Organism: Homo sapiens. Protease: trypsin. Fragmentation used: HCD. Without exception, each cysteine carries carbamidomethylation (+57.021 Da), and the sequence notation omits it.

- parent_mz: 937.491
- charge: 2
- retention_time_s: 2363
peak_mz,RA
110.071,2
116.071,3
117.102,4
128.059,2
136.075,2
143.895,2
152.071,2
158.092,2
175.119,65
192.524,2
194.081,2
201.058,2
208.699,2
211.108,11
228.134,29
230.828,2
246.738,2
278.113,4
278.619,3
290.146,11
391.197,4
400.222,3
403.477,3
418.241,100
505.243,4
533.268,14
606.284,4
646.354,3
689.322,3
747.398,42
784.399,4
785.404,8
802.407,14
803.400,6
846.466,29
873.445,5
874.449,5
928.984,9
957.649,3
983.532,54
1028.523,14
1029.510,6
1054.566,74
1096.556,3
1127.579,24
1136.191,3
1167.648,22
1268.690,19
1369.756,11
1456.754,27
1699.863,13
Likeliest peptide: VQYNTTIAHVTLDKDR (almost certain)
PTMs: none
Protein: FAD-dependent oxidoreductase domain-containing protein 2 (FOXRED2, Q8IWF2)
Position in protein: 140-155
Taxon: Homo sapiens
Neutral mass: 1872.967 Da
Residues whose order the peaks leave open: V1-Q2
Labelled peaks: Imm-H 110.071, Imm-Y 136.075, y1-NH3 158.092, y1 175.119, b2-NH3 211.108, b2 228.134, internal YN 278.113, y2 290.146, b3 391.197, y3 418.241, b4 505.243, y4 533.268, b5 606.284, y5 646.354, b6-H2O 689.322, y6 747.398, b14-NH3^2 784.399, b7-H2O 802.407, b7-NH3 803.400, y7 846.466, b8-H2O 873.445, b8-H2O+i 874.449, precursor-NH3^2 928.984, y8 983.532, b9 1028.523, y9 1054.566, b10 1127.579, y10 1167.648, y11 1268.690, y12 1369.756, b13 1456.754, b15 1699.863